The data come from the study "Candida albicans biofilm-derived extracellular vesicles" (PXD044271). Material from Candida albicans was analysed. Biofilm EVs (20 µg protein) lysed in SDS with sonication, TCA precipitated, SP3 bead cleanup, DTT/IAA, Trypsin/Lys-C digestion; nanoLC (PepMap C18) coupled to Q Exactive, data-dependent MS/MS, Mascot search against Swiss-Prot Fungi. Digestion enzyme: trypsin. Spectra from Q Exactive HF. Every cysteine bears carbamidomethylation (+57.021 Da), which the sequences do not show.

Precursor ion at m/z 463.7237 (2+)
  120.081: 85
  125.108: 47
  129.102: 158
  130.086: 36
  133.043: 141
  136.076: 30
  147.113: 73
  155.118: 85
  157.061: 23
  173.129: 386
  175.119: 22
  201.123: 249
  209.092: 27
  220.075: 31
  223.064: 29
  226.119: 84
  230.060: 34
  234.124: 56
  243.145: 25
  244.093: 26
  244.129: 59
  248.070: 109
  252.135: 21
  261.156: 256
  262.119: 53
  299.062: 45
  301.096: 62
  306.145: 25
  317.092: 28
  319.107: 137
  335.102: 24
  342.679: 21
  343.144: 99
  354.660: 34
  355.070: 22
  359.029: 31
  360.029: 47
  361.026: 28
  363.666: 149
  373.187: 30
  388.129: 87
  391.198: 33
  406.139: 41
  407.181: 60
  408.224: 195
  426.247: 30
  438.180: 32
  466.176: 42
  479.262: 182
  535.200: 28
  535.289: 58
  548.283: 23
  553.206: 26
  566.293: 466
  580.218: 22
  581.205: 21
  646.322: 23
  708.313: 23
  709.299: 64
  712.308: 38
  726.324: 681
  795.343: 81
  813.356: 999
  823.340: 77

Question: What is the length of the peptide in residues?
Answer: Residues: 8.

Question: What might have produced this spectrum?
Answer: LSCSAFNK, 0.99

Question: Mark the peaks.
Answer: Imm-F = 120.081, y1-H2O = 129.102, y1-NH3 = 130.086, Imm-C(cam) = 133.043, y1 = 147.113, a2 = 173.129, b2 = 201.123, internal-SC-CO = 220.075, internal-SC-H2O = 230.060, internal-FN-CO = 234.124, y2-H2O = 243.145, y2-NH3 = 244.129, internal-SC = 248.070, y2 = 261.156, internal-FN = 262.119, internal-CSA-H2O = 301.096, internal-SAF = 306.145, internal-SCS-H2O = 317.092, internal-CSA = 319.107, internal-SCS = 335.102, b3-H2O = 343.144, y6-H2O++ = 354.660, y6++ = 363.666, y3-NH3 = 391.198, internal-SCSA = 406.139, y7++ = 407.181, y3 = 408.224, internal-CSAF = 466.176, y4 = 479.262, y5-H2O = 548.283, y5 = 566.293, y6-H2O = 708.313, y6-NH3 = 709.299, y6 = 726.324, y7-H2O = 795.343, y7 = 813.356